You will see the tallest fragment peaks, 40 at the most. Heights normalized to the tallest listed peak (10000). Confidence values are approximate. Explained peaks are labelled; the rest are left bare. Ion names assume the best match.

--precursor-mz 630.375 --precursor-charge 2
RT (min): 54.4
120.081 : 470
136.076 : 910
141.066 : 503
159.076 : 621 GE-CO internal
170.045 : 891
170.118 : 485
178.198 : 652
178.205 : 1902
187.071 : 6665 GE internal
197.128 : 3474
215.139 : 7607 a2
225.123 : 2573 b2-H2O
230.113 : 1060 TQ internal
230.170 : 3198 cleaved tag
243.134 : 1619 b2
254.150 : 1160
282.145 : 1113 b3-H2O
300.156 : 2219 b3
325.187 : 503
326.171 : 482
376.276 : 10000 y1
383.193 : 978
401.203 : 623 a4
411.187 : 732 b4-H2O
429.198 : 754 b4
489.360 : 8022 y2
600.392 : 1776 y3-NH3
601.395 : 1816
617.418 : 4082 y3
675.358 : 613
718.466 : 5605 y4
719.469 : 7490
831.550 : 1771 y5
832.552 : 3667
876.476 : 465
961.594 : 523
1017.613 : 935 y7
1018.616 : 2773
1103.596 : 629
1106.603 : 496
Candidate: EIGELTQLK[TMT6plex]
Estimated confidence: secure, 99%
Elemental formula: C53[13C]4H99N12[15N]O18; Share of listed intensity explained: 66%; Cleavages seen: 7 of 8; Protein match: Ras suppressor protein 1 (Rsu1, Q01730); Residues: 175-183; Organism: Mus musculus; Order not fixed by the main ion series: E1-I2

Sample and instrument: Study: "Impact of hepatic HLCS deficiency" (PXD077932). This sample is of Mus musculus origin. Conditions of this sample: run type: fraction series; material: liver; genotype: Hlcs floxed; time: 24 h fasted; tmt mix: eGFP-injected control and iCre-injected Hlcs liver knockout; fraction: 19. The protease used was trypsin. Instrument and fragmentation method: Orbitrap Fusion Lumos, HCD.